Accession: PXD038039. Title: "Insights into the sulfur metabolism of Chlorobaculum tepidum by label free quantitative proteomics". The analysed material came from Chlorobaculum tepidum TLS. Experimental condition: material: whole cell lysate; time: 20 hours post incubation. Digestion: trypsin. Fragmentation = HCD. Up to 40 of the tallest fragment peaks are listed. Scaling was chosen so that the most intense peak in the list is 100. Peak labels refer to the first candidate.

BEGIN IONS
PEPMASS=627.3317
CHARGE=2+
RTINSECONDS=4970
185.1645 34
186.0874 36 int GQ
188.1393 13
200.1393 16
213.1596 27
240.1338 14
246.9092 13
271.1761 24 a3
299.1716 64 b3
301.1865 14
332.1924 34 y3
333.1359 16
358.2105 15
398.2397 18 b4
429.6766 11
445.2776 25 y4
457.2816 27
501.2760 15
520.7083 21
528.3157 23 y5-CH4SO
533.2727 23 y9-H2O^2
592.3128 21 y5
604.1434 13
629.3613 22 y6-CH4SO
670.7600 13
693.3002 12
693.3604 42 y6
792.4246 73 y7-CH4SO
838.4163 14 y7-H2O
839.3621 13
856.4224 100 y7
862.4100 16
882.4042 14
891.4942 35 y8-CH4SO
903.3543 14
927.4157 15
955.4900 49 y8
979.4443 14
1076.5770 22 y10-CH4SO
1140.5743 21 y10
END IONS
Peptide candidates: {"LGQVYTM[+15.9949]LGQK": "99%"}
Modified residues: oxidation on M7; Molecular formula: C55H92N14O17S; Share of listed intensity explained: 64%; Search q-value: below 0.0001; Source protein: Elongation factor G (fusA-2, Q8KG26); Stretches of unproven order: G2-Q3, G9-K11